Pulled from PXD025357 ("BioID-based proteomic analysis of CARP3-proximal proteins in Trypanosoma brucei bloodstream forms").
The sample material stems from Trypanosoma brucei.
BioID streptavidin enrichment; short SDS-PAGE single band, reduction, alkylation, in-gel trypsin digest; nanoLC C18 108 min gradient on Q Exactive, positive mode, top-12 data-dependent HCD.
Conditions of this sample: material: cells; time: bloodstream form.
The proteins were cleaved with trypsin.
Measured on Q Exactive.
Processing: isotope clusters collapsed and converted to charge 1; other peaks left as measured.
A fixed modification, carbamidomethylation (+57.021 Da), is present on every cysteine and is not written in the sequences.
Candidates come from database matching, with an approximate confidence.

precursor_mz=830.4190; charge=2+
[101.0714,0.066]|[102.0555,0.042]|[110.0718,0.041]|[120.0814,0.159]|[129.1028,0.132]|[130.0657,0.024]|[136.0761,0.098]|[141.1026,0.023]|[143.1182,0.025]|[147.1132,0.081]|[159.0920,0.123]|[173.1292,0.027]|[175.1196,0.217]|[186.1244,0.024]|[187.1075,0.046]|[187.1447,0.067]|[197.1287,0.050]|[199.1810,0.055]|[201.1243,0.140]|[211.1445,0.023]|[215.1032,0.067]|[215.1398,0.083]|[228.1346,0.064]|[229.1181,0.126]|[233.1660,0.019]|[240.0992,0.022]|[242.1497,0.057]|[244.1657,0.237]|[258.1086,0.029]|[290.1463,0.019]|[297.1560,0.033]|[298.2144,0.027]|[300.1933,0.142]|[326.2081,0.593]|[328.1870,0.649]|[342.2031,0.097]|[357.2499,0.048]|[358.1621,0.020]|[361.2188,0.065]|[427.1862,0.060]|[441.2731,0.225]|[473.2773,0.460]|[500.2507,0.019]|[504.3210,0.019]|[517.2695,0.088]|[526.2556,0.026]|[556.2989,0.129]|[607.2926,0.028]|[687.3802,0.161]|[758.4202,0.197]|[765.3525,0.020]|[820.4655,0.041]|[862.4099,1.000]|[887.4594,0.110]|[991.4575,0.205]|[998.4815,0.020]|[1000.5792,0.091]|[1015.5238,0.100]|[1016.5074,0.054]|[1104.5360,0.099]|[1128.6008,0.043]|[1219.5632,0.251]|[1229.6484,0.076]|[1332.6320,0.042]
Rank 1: [+27.9949]-SVLIDLEPGTMDSVR
Reliability: fairly high
Runners-up: S[+27.9949]VLIDLEPGTMDSVR (very low)
Formula: C70H118N18O26S; Error: +3.0 ppm; Bond coverage: 10 of 14; Protein's organism: Trypanosoma brucei; Neutral mass: 1658.823 Da
Identified fragments under the best match:
m/z 102.06: Imm-E
m/z 175.12: y1
m/z 187.11: a2
m/z 201.12: int ID-CO
m/z 215.10: b2
m/z 229.12: int ID
m/z 300.19: a3
m/z 328.19: b3
m/z 342.20: int LID
m/z 358.16: int DLE
m/z 361.22: y3
m/z 441.27: b4
m/z 556.30: b5
m/z 607.29: y5
m/z 765.35: y7
m/z 862.41: y8
m/z 991.46: y9
m/z 1104.54: y10
m/z 1219.56: y11
m/z 1332.63: y12